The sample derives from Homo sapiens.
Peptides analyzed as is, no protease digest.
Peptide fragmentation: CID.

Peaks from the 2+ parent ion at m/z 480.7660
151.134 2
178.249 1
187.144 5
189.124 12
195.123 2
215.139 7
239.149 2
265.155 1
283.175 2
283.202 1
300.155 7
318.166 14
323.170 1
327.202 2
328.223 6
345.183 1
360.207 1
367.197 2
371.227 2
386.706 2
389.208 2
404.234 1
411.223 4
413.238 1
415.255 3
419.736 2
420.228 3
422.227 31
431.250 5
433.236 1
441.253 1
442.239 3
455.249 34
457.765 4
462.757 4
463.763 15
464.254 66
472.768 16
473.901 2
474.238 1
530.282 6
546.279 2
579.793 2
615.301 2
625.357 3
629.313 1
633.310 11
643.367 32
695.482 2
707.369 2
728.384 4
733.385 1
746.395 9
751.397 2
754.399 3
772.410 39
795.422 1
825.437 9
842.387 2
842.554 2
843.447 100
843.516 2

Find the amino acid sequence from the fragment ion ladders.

Precursor m/z 480.7660 at 2+ works out to 959.517 Da neutral mass.

y series (read from the C-terminus; start 19.018, water plus a proton):
y2 189.124: +170.106 = possibly A + V, or G + L/I (order not shown)
y3 318.166: +129.042 = E
y4 431.250: +113.084 = L/I
y5 546.279: +115.029 = D
y6 633.310: +87.031 = S
y7 746.395: +113.085 = L/I
Step from the last y ion to MH+: 214.13 = possibly L/I + T (order not shown)

b series, read from the N-terminus, beginning at a proton (1.007):
b2 215.139: +214.132 = possibly L/I + T (order not shown)
b3 328.223: +113.084 = L/I
b4 415.255: +87.032 = S
b5 530.282: +115.027 = D
b6 643.367: +113.085 = L/I
b7 772.410: +129.043 = E
b8 843.447: +71.037 = A
Taking water and the last b ion from MH+ leaves 99.07 = V

Combined: <214.132>LSDLEAV. These steps give only the mass of each gap. I and L are not distinguished.

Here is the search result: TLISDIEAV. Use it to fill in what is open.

- TL: calculated 214.132, observed 214.132
Peptide mass: 959.518 Da (calculated).

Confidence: 99%
Peak assignments: y2 = 189.124 | y3 = 318.166 | y4 = 431.250 | y5 = 546.279 | y6 = 633.310 | y7 = 746.395 | b2 = 215.139 | b3 = 328.223 | b4 = 415.255 | b5 = 530.282 | b6 = 643.367 | b7 = 772.410 | b8 = 843.447 | y3-H2O = 300.155 | y4-H2O = 413.238 | y6-H2O = 615.301 | y7-H2O = 728.384 | b6-H2O = 625.357 | b7-H2O = 754.399 | b8-H2O = 825.437 | a2 = 187.144